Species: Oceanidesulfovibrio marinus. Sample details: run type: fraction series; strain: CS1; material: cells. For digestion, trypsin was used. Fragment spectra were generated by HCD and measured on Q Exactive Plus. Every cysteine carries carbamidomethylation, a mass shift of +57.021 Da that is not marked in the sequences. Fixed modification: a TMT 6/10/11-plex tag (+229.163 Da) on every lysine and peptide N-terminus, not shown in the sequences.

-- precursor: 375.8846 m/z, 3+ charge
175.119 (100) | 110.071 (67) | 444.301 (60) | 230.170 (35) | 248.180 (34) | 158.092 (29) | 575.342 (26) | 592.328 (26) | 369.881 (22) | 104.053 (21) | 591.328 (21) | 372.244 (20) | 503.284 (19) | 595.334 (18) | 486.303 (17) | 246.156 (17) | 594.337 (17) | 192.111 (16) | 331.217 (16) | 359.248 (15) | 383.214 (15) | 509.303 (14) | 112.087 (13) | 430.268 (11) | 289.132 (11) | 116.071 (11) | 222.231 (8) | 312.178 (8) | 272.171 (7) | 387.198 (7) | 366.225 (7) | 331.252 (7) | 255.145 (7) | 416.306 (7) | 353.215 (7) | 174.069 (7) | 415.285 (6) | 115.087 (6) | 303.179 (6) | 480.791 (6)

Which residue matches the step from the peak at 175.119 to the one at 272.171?
They sit 97.052 apart, and that matches proline (P) (residue mass 97.053).

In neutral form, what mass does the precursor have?
Neutral mass: 1124.632 Da; formula: (m/z − 1.00728) × 3.

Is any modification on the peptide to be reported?
No, nothing to report.

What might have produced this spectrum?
{"AAMHTLPR": 0.98}

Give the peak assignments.
104.05 [imm M], 110.07 [imm H], 112.09 [imm R-NH3], 158.09 [y1-NH3], 175.12 [y1], 230.17 [whole tag], 255.15 [y2-NH3], 272.17 [y2], 303.18 [y5-H2O++], 369.88 [precursor-H2O+++], 372.24 [b2], 486.30 [y4], 503.28 [b3]

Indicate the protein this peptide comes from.
NFACT RNA-binding domain-containing protein (DQK91_15105, A0A6P1ZGL4), residues 317 to 324 (not unique: other genes encoding it, 1).

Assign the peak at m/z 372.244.
The peak at m/z 372.244 comes from b2, that is, the first 2 residues (AA), charge 1+.

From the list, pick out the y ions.
y1, y2 and y4.